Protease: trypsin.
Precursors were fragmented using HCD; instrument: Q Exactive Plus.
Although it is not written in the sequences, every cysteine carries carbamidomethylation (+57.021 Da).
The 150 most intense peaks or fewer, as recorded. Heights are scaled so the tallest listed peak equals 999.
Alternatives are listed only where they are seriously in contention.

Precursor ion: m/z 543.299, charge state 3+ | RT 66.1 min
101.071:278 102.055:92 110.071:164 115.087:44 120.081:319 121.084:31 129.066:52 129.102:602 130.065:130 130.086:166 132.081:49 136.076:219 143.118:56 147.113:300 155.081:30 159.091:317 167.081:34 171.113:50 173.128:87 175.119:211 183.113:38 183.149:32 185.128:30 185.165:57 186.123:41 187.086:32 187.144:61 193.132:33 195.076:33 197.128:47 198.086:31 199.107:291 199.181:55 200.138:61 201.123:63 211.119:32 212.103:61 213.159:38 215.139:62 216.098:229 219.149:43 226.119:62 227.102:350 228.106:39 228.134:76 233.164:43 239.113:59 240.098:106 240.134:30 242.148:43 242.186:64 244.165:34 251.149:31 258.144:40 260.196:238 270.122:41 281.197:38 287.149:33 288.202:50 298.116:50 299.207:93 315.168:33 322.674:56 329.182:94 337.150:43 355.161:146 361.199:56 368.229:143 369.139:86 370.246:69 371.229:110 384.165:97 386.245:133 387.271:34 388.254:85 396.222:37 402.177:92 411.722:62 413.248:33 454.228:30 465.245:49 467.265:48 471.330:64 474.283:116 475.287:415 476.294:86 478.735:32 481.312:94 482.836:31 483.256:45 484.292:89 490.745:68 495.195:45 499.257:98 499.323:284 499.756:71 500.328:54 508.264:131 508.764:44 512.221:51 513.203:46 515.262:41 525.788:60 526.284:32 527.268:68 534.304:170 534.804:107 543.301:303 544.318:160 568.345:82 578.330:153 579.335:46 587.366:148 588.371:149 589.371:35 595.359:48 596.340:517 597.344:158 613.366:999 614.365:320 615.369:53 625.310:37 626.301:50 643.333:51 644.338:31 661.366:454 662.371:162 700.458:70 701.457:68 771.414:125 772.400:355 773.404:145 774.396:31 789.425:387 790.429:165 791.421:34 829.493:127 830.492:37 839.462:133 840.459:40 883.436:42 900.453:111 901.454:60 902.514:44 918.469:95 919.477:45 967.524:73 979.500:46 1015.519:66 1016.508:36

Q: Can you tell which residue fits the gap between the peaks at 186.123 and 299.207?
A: Observed difference: 113.084. Matching residue: leucine or isoleucine (L/I). Residue mass: 113.084.

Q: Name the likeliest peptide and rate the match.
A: {"KGISLNPEQWSQLK": "99%"}

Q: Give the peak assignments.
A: 613.366 (b6); 129.102 (y1-H2O); 596.340 (b6-NH3); 661.366 (y5); 475.287 (y4); 789.425 (y6); 772.400 (y6-NH3); 227.102 (internal PE); 614.365 (b6+i); 159.091 (imm(W)); 543.301 (precursor³⁺); 147.113 (y1); 199.107 (internal PE-CO); 499.323 (b5); 101.071 (imm(Q)); 260.196 (y2); 216.098 (internal SQ); 130.086 (y1-NH3); 790.429 (y6+i); 662.371 (y5+i); 597.344 (b6-NH3+i); 355.161 (internal PEQ); 773.404 (y6-NH3+i); 368.229 (b4-H2O); 839.462 (b8); 508.264 (y8²⁺); 771.414 (y6-H2O); 900.453 (y7-H2O); 371.229 (y3-NH3); 499.257 (y8-H2O²⁺); 384.165 (internal QWS-H2O); 918.469 (y7); 481.312 (b5-H2O); 329.182 (internal SQL); 299.207 (b3); 102.055 (imm(E)); 402.177 (internal QWS); 173.128 (internal IS-CO); 476.294 (y4+i); 388.254 (y3); 228.134 (internal LN); 967.524 (b9); 499.756 (y8-H2O²⁺+i); 370.246 (y3-H2O); 1015.519 (y8); 471.330 (a5); 242.186 (y2-H2O); 201.123 (internal IS); 411.722 (b8-NH3²⁺); 212.103 (internal NP); 200.138 (internal LN-CO); 901.454 (y7-H2O+i); 143.118 (internal GI-CO); 322.674 (y5-NH3²⁺); 500.328 (b5+i); 615.369 (b6+2i); 171.113 (internal GI); 595.359 (b6-H2O); 919.477 (y7+i); 508.764 (y8²⁺+i); 242.148 (internal QL); 337.150 (internal PEQ-H2O); 515.262 (internal WSQL); 186.123 (b2); 840.459 (b8+i); 258.144 (internal GIS); 228.106 (internal PE+i); 183.113 (internal IS-H2O); 281.197 (b3-H2O); 315.168 (internal SLN); 198.086 (internal SQ-H2O); 240.134 (internal GIS-H2O); 454.228 (internal LNPE)

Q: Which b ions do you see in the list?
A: b2, b3, b5, b6, b8 and b9.

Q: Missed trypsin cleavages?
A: After K1; 1 in total.

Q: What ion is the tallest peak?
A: The peak at m/z 613.366 is assigned to b6, which represents the first 6 residues (KGISLN), charge 1+.

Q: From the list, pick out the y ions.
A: y1, y2, y3, y4, y5, y6, y7 and y8.